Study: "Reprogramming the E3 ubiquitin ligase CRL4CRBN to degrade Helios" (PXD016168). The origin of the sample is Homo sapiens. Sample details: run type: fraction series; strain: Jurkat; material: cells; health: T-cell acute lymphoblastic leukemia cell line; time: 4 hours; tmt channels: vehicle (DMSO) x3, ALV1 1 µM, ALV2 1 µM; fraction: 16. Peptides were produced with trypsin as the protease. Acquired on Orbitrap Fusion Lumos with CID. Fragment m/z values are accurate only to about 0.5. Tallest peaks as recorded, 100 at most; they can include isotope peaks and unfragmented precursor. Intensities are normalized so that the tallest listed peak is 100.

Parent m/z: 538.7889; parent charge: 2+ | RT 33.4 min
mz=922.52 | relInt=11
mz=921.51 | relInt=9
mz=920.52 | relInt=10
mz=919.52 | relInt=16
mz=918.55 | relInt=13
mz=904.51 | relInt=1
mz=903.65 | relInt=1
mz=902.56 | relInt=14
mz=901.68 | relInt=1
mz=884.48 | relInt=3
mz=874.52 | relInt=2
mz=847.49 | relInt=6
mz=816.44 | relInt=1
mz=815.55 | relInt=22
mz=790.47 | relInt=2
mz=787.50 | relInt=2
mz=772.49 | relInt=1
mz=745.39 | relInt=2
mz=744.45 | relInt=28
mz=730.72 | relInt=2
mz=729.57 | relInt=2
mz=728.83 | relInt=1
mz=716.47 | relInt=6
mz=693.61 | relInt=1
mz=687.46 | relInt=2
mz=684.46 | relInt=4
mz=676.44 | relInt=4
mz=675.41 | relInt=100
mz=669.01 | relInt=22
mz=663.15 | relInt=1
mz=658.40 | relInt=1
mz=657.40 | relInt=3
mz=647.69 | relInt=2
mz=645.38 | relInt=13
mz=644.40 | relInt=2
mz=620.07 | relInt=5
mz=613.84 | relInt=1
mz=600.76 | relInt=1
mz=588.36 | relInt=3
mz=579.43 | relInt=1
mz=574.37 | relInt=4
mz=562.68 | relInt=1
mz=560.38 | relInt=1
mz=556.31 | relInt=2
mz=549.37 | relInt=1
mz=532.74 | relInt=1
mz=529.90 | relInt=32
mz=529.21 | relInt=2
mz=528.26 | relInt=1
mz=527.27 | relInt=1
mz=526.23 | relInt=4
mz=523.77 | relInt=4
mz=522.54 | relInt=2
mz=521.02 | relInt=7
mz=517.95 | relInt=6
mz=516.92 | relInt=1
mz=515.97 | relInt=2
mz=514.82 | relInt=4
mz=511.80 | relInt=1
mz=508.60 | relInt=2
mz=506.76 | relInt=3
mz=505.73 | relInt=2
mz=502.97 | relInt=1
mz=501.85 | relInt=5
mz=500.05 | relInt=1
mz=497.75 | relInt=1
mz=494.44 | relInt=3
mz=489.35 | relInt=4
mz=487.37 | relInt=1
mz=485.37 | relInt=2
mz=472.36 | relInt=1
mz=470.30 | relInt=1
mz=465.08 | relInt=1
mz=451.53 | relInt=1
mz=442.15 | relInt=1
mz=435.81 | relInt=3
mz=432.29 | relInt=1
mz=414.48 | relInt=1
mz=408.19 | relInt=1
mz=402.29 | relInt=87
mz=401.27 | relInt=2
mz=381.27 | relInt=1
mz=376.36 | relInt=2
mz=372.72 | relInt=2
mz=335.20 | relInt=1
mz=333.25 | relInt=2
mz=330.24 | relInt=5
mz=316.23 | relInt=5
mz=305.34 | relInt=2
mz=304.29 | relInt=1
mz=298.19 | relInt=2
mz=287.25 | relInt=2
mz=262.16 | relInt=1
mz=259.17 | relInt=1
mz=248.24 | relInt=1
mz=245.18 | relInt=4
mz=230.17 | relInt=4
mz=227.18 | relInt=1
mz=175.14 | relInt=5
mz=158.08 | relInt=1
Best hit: [TMT6plex]-GDWGVASR
Conf.: 99%
Mods: a TMT 6/10/11-plex tag on the N-terminus | Calculated mass: 1075.5613 Da | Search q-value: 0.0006 | From protein: Uncharacterized protein C9orf40 (C9orf40, Q8IXQ3) | Organism: Homo sapiens | Order taken from the database: none
Assigned peaks:
675.41 → y6
402.29 → b2
529.90 → parent-18^2+
744.45 → b5
815.55 → b6
902.56 → b7
645.38 → b4
716.47 → a5
316.23 → y3-17
175.14 → y1
489.35 → y5
676.44 → y6 iso1
884.48 → b7-18
588.36 → b3
657.40 → y6-18
333.25 → y3
287.25 → b1
790.47 → y7
874.52 → a7
745.39 → b5 iso1
816.44 → b6 iso1
903.65 → b7 iso1